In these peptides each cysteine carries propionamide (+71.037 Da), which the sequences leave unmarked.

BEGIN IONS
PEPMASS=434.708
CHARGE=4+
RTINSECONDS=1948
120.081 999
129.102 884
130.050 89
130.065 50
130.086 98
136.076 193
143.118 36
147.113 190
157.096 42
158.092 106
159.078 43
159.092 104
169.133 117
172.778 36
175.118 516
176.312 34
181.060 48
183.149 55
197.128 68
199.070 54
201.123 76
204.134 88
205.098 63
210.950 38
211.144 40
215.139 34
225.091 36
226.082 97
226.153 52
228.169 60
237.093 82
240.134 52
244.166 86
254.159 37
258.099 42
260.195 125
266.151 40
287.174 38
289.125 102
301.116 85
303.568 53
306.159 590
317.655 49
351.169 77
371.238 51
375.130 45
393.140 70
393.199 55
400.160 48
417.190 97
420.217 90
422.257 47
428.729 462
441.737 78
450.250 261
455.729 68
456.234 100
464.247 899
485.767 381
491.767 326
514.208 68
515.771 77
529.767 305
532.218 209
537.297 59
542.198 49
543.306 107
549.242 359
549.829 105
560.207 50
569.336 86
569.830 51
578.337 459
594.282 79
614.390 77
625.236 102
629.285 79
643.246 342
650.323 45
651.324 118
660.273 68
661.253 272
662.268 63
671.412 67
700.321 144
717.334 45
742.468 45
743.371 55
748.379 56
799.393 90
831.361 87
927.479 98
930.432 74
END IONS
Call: KVEEVRDAMENEMR
Probability: 0.99
Other possibilities: none in contention
Mods: none
Molecular formula: C69H118N22O26S2
Calculated mass: 1734.8029 Da
Share of listed intensity explained: 34%
Backbone bonds with an ion: 7 of 13
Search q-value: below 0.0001
Stretches of unproven order: K1-V2, E3-D7, N11-E12
Ions assigned: 175.118 y1; 306.159 y2; 549.242 y4; 228.169 b2; 428.729 b7^2; 927.479 b8; 464.247 b8^2; 529.767 b9^2; 594.282 b10^2; 158.092 y1-NH3; 417.190 y3-H2O; 532.218 y4-NH3; 660.273 y5-H2O; 661.253 y5-NH3; 211.144 b2-NH3; 420.217 b7-NH3^2; 455.729 b8-NH3^2; 375.130 int(MEN)

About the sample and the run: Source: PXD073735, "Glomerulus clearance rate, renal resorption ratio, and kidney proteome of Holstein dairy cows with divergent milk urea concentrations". This one is from Bos taurus. Conditions of this sample: strain: German Holstein; material: kidney cortex and medulla; medium: total mixed ration, 15% crude protein. The protein sample was treated with trypsin for digestion. The measurements were made on Q Exactive HF.